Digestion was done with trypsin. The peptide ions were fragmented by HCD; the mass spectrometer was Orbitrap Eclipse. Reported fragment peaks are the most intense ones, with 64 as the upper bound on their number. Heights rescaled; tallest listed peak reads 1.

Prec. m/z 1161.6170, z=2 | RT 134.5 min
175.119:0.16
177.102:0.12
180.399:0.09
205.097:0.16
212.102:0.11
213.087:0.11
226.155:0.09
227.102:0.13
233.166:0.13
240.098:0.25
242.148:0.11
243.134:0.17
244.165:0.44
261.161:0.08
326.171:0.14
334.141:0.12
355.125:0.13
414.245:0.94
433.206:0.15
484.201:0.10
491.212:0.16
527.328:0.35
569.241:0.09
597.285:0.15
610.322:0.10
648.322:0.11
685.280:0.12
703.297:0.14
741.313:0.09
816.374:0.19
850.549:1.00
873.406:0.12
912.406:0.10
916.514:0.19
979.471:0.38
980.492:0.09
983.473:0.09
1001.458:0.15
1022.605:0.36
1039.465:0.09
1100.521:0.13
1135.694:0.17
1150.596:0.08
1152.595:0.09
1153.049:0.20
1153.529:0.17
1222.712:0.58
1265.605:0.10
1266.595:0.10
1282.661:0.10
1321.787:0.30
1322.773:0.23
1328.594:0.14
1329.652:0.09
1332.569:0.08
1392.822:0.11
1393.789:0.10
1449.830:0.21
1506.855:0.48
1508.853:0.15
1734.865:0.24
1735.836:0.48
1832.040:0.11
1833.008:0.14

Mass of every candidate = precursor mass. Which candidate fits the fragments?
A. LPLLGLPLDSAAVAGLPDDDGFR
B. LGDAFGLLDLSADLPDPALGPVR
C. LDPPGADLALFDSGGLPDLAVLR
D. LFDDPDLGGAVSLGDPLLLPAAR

(D)
Matched b and y ions: 1 for A, 1 for B, 2 for C and 20 for D.

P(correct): 99%
Annotation: 175.119 (y1), 213.087 (internal-DP), 233.166 (a2), 261.161 (b2), 326.171 (internal-PDL), 414.245 (y4), 491.212 (b4), 527.328 (y5), 685.280 (b6-H2O), 703.297 (b6), 816.374 (b7), 850.549 (y8), 873.406 (b8), 912.406 (b9-H2O), 916.514 (y19++), 1001.458 (b10), 1022.605 (y10), 1100.521 (b11), 1135.694 (y11), 1152.595 (prec-H2O++), 1222.712 (y12), 1321.787 (y13), 1392.822 (y14), 1449.830 (y15), 1506.855 (y16), 1832.040 (y19)